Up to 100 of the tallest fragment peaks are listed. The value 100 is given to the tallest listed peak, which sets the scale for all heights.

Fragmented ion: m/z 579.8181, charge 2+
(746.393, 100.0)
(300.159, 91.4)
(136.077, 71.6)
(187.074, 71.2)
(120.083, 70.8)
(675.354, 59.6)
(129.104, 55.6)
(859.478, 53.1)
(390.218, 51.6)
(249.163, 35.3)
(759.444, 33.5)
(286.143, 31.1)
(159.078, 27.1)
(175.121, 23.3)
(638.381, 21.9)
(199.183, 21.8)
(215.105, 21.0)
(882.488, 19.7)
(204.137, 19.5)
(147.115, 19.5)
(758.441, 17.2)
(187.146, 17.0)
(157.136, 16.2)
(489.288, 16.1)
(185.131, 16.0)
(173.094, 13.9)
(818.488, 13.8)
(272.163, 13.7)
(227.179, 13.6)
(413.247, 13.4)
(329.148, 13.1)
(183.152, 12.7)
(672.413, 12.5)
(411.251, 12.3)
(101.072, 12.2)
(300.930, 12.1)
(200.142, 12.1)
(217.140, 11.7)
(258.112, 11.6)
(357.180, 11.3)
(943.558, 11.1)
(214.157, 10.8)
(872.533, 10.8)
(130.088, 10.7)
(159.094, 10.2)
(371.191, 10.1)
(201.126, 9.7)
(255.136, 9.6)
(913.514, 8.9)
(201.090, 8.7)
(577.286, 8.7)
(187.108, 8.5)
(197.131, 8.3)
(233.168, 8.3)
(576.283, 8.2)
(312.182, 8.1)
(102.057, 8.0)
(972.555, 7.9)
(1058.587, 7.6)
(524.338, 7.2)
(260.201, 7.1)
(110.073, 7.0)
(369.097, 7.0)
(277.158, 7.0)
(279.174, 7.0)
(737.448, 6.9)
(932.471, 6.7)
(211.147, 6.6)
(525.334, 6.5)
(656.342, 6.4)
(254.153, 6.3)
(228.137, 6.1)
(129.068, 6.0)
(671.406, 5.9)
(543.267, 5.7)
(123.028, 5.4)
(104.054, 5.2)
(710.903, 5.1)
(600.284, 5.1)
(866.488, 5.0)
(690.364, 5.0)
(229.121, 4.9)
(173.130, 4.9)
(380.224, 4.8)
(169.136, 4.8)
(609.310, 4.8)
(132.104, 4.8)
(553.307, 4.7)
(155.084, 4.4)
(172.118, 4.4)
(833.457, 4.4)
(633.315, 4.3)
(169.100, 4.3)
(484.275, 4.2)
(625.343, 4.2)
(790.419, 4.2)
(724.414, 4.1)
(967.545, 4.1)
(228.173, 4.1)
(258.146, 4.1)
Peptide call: DALLAGEVWGK, confident, 99%
Modified residues: none
Formula: C53H83N13O16
Theoretical neutral mass: 1157.6081 Da
Error: +11.7 ppm
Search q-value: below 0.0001
Residues the ladder does not order: D1-A2, G6-E7
Annotated peaks:
102.06: E immonium
129.10: y1-H2O
130.09: y1-NH3
147.12: y1
159.08: a2
159.09: W immonium
187.07: b2
187.11: y2-NH3
204.14: y2
258.11: int. AGE
272.16: a3
300.16: b3
357.18: int. AGEV
390.22: y3
413.25: b4
489.29: y4
675.35: y6
746.39: y7
859.48: y8
972.56: y9
Likely also present: VDALSFIVHR (2+), giving y1 175.12, b2 215.11, b3 286.14, y2 312.18, y3 411.25, y4 524.34, y5 671.41, y6 758.44

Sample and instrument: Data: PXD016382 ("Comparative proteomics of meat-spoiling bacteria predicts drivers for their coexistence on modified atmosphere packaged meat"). Conditions of this sample: material: bacterial cells; medium: meat simulation medium; time: exponential growth phase. The peptides result from digestion with trypsin. Fragmentation was carried out by HCD, with Q Exactive HF-X as the instrument.